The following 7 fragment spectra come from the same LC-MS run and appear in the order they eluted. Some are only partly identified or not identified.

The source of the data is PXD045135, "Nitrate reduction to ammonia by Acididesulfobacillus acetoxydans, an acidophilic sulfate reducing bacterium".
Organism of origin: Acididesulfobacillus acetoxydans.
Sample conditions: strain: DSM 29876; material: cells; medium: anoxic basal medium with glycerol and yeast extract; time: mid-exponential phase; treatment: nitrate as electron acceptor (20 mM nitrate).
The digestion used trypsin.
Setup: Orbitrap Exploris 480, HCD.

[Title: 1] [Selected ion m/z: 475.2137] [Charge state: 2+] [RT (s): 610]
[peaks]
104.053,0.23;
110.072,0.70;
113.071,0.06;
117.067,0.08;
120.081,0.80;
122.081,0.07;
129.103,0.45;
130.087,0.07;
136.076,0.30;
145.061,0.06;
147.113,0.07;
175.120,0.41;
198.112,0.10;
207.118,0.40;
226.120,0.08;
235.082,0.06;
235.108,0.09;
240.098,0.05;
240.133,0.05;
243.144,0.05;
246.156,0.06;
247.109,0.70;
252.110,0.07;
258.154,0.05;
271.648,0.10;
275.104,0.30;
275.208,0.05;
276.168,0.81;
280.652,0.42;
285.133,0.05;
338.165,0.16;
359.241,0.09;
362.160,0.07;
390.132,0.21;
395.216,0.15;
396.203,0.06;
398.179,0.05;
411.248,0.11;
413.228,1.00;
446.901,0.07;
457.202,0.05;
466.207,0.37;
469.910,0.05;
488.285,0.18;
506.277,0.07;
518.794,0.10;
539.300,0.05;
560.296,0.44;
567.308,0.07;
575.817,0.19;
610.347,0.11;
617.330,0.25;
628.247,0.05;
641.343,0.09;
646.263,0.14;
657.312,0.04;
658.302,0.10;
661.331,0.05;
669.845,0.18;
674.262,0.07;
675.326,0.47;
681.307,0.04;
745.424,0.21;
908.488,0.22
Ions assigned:
ion	m/z
y1 +R	175.120
y2 +T	276.168
y3 +H	413.228
y4 +F	560.296
y4 2+	280.652
y5 +D	675.326
y5 2+	338.165
b2 +(-18.01)-EY	275.104
b3 +D	390.132
b5 +FH	674.262
y2-H2O	258.154
y3-H2O	395.216
y3-NH3	396.203
y4-H2O 2+	271.648
y5-H2O	657.312
y5-NH3	658.302
a2	247.109
a5	646.263
p-H2O 2+	466.207
Imm-H	110.072
Imm-F	120.081
Imm-Y	136.076
Peptide call: (-18.01)-EYDFHTR, 75%

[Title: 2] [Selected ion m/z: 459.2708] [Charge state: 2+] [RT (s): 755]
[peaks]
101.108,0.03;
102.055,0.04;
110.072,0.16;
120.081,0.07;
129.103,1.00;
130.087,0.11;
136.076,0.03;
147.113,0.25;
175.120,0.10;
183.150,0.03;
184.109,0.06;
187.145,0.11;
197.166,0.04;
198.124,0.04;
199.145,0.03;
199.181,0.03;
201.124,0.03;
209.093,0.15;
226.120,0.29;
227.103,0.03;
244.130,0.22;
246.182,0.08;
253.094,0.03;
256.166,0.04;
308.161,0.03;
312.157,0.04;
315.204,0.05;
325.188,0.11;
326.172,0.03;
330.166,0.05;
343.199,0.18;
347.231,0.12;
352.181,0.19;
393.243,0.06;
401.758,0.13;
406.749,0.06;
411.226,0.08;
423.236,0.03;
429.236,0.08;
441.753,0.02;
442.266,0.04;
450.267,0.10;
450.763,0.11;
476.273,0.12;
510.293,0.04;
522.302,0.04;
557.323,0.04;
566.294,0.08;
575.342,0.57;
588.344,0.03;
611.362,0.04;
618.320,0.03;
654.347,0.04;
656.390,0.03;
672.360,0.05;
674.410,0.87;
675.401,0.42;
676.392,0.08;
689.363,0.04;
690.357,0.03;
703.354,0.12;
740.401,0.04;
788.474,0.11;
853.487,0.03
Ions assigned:
ion	m/z
y1 +K	147.113
y2 +V	246.182
y3 +T	347.231
y4 +E	476.273
y5 +V	575.342
y6 +V	674.410
y7 2+ +K	401.758
b2 +DK	244.130
b3 +V	343.199
b4 +V	442.266
b6 +ET	672.360
y1-H2O	129.103
y1-NH3	130.087
y7-NH3 2+	393.243
b2-H2O	226.120
b2-NH3	227.103
b3-H2O	325.188
b3-NH3	326.172
b6-H2O	654.347
a3	315.204
p-H2O 2+	450.267
int. VV	199.145
int. TV	201.124
int. VET-H2O	312.157
int. VET	330.166
int. VVET	429.236
Imm-K	101.108
Imm-E	102.055
Peptide call: DKVVETVK, 99%
Matched intensity: 65%; Source protein: Malate dehydrogenase (Oxaloacetate-decarboxylating) (DEACI_2825, A0A8S0XCG2); Order not fixed by the main ion series: none

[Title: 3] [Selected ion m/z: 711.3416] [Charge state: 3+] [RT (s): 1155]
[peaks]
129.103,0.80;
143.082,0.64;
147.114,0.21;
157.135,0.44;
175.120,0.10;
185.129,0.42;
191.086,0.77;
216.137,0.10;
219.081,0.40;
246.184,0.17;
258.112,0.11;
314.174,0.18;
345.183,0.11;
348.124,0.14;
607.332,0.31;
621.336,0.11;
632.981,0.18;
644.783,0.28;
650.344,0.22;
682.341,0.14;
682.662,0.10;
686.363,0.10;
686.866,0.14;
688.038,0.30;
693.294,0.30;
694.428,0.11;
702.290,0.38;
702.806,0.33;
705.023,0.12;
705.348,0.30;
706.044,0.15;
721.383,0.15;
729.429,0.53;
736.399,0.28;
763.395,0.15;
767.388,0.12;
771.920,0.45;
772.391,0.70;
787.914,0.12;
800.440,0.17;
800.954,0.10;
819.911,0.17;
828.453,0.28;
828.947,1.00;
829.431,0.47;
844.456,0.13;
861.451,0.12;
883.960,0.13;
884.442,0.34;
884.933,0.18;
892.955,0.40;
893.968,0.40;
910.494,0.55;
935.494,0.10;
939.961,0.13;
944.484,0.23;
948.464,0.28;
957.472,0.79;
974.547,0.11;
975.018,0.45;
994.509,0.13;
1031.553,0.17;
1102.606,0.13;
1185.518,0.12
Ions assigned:
ion	m/z
y1 +K	147.114
y7	729.429
y8 +D	844.456
y16 2+	892.955
y17 2+ +E	957.472
b2 +SM	219.081
b3 +E	348.124
b11 2+	644.783
y1-H2O	129.103
y15-H2O 2+	819.911
y16-NH3 2+	884.442
y17-H2O 2+	948.464
b12-H2O 2+	693.294
a2	191.086
Peptide call: SMEQIYEGAIKDPAKQGTK, carrying a calcium ion in place of two protons (+37.947 Da) at an undetermined site, 40%

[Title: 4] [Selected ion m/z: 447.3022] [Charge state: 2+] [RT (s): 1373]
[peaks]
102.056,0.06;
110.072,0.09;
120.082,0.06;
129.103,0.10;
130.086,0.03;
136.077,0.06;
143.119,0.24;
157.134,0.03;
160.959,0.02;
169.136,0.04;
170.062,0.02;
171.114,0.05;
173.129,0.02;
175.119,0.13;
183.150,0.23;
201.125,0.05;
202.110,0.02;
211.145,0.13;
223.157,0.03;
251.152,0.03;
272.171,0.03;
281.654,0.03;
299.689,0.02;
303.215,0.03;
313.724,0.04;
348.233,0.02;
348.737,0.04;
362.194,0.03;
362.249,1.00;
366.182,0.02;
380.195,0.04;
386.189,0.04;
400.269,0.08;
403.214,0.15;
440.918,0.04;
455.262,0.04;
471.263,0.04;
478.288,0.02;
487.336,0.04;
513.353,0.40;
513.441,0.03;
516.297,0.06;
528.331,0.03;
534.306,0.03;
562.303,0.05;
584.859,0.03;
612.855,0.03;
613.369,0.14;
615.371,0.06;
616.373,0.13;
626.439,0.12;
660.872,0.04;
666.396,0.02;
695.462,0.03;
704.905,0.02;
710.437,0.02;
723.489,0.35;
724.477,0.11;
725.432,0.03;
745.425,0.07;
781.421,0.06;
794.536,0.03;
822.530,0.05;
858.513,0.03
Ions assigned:
ion	m/z
y1 +R	175.119
y2 +P	272.171
y3 +K	400.269
y4 +I	513.353
y5 +I	626.439
y5 2+	313.724
y6 +P	723.489
y6 2+	362.249
b2 +GI	171.114
a2	143.119
int. IP-CO	183.150
int. IP	211.145
Peptide call: GIPIIKPR, 99%
Matched intensity: 54%; Source protein: L-lactate oxidase (DEACI_0320, A0A8S0VVK2); Order not fixed by the main ion series: G1-I2

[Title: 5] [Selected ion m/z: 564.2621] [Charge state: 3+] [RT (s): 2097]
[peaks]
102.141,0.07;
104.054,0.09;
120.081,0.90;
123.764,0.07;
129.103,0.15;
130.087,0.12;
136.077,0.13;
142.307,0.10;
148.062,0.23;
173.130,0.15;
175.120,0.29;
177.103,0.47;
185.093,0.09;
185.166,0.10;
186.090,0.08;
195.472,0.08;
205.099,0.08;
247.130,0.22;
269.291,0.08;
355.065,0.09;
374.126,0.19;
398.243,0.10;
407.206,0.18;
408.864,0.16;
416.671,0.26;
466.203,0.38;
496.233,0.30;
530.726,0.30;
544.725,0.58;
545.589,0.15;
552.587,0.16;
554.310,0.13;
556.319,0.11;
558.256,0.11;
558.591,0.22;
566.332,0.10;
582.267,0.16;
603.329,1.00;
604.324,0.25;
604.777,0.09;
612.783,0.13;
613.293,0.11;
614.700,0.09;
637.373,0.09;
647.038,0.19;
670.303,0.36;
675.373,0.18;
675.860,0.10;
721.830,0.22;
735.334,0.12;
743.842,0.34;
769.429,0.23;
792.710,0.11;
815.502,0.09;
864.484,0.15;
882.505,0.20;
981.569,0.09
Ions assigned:
ion	m/z
y1 +R	175.120
y3 +TM	407.206
y5 +PV	603.329
y10 2+	612.783
y11 2+ +D	670.303
y12 2+ +F	743.842
b2 +GF	205.099
y12-NH3 2+	735.334
a2	177.103
p-H2O 3+	558.256
p-NH3 3+	558.591
Imm-M	104.054
Imm-F	120.081
Peptide call: GFFDQNLVEPVTMR with a calcium ion in place of two protons (+37.947 Da) (unlocalised), 40%

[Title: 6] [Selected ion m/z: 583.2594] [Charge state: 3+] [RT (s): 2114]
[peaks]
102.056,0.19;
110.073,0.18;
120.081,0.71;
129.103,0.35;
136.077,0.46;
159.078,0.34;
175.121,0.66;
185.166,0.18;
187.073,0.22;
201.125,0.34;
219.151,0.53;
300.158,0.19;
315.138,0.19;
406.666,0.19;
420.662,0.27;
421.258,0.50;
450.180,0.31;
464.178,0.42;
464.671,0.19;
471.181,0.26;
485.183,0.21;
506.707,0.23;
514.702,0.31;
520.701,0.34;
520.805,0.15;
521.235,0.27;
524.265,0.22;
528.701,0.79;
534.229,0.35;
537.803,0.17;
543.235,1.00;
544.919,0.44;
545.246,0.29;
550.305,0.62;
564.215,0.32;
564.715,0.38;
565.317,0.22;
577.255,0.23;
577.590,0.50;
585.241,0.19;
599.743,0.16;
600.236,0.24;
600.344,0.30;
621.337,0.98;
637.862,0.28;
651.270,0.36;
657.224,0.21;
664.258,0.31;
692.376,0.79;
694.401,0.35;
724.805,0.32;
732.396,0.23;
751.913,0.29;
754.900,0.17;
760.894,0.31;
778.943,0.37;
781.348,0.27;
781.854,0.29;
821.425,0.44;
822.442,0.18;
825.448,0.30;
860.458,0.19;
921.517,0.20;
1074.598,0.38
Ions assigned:
ion	m/z
y1 +R	175.121
y3 +FV	421.258
y4 +E	550.305
y5 +A	621.337
y6 +A	692.376
y7 +E	821.425
y9 2+ +PE	524.265
y11 2+ +TD(+37.96)	651.270
y12 2+ +F	724.805
y13 2+ +L	781.348
y14 3+ +A	544.919
b2 +DA	187.073
b3 +L	300.158
a2	159.078
p-H2O 3+	577.255
p-NH3 3+	577.590
Imm-E	102.056
Imm-F	120.081
y13 2+ isotope	781.854
Peptide call: DALFTDPEEAAEFVR plus a potassium ion in place of a proton (+37.956 Da), site not determined, 90%
Source protein: D-tagatose-1,6-bisphosphate aldolase subunit GatY (DEACI_0378, A0A8S0WVP0)

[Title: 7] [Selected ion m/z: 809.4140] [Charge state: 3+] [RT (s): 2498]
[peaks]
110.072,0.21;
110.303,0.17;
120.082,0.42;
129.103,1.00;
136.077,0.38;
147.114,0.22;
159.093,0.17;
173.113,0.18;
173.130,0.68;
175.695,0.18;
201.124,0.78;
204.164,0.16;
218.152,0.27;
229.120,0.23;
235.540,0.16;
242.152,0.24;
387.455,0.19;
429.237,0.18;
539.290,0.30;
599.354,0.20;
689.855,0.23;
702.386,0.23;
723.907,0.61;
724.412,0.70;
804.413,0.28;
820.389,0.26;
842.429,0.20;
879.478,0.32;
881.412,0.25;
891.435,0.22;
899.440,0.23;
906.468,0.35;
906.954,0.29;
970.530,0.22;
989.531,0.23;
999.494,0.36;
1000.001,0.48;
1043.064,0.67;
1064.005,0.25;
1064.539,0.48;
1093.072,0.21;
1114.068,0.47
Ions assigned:
ion	m/z
y1 +K	147.114
y2 +A	218.152
y6	599.354
y9 +LEE	970.530
y15 2+	820.389
y19 2+	999.494
y20 2+ +E	1064.005
b2 +SI	201.124
b4 +VE	429.237
y1-H2O	129.103
a2	173.130
int. AVA	242.152
Imm-F	120.082
y19 2+ isotope	1000.001
Peptide call: SIVESVTADGLNTFLEENPAVAK with a sodium ion in place of a proton (+21.982 Da) (unlocalised), 40%